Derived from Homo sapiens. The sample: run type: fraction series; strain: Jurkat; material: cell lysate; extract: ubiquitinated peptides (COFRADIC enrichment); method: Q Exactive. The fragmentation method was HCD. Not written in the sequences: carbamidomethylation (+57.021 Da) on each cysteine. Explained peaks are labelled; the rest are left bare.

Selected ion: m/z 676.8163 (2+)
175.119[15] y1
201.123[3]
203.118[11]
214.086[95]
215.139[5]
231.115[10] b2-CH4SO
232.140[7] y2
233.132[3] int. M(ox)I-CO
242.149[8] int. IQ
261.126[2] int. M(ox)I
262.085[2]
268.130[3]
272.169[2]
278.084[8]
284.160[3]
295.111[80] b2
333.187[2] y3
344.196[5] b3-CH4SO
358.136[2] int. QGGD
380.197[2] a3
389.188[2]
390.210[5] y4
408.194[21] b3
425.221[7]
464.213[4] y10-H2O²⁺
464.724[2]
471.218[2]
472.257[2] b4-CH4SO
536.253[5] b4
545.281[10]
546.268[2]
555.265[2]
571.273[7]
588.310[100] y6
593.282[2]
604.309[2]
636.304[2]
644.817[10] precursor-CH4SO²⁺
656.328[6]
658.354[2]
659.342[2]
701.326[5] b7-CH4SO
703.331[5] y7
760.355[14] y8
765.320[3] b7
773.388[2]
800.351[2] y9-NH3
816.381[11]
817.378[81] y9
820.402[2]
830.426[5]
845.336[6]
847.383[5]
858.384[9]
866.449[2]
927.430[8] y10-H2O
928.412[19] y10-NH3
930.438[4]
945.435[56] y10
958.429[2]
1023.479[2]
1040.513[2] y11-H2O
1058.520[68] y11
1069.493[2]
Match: FM(ox)IQGGDPTGTGR
How sure: confident, 99%
Competing matches: none
Molecular formula: C56H89N17O20S
Explained intensity: 70%
Bonds covered: 10 of 12
Source protein: Peptidyl-prolyl cis-trans isomerase-like 1 (PPIL1, Q9Y3C6)
Organism: Homo sapiens
Measured neutral mass: 1351.618 Da